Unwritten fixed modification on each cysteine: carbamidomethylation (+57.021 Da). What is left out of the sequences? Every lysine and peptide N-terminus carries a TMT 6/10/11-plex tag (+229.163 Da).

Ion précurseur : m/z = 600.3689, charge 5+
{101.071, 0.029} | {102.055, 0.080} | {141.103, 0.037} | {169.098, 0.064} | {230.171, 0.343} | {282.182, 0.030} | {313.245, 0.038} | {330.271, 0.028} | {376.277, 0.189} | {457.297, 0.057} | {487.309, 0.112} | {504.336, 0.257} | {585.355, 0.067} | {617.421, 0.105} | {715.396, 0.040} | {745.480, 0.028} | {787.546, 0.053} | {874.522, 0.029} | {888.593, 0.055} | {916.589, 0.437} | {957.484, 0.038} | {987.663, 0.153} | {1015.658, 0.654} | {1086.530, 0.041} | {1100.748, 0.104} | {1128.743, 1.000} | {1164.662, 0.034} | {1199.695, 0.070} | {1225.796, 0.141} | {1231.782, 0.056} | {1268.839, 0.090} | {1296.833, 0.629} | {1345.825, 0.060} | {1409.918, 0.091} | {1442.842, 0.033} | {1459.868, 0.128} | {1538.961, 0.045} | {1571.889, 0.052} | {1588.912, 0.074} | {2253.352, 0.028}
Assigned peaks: 376.277 (y1), 504.336 (y2), 617.421 (y3), 745.480 (y4), 874.522 (y5), 1231.782 (y6), 1345.825 (y7), 1459.868 (y8), 1588.912 (y9), 787.546 (b3), 916.589 (b4), 1015.658 (b5), 1128.743 (b6), 1225.796 (b7), 1296.833 (b8), 1409.918 (b9), 1538.961 (b10), 2253.352 (b14), 487.309 (y2-NH3), 1442.842 (y8-NH3), 1571.889 (y9-NH3), 888.593 (a4), 987.663 (a5), 1100.748 (a6), 1268.839 (a8), 141.103 (int(PA-CO)), 169.098 (int(PA)), 282.182 (int(LPA)), 715.396 (int(ENNK)), 101.071 (imm(Q)), 102.055 (imm(E)), 230.171 (cleaved tag)
Matches:
1) TVKEVLPALENNKEQIQK - 99%
PTMs: only the fixed ones; Chemical formula: C123[13C]16H237N29[15N]4O38; Theoretical neutral mass: 2996.8045 Da; Precursor mass error: +1.2 ppm; Bonds covered: 15 of 17; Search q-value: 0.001; Precursor neutral mass: 2996.808 Da; Order not shown by the fragments: T1-K3

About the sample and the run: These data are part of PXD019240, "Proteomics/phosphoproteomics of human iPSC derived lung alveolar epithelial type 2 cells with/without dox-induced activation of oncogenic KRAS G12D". Sample organism: Homo sapiens. Sample conditions: strain: iPSC line with NKX2-1 GFP and SFTPC tdTomato reporters; material: iPSC-derived alveolar epithelial type 2 cells; genotype: doxycycline-inducible KRAS G12D in AAVS1; extract: whole proteome; tmt mix: doxycycline vs vehicle. Protease: trypsin. MS used: Q Exactive HF-X. Fragment peaks have been charge-reduced to 1+ wherever their charge could be determined.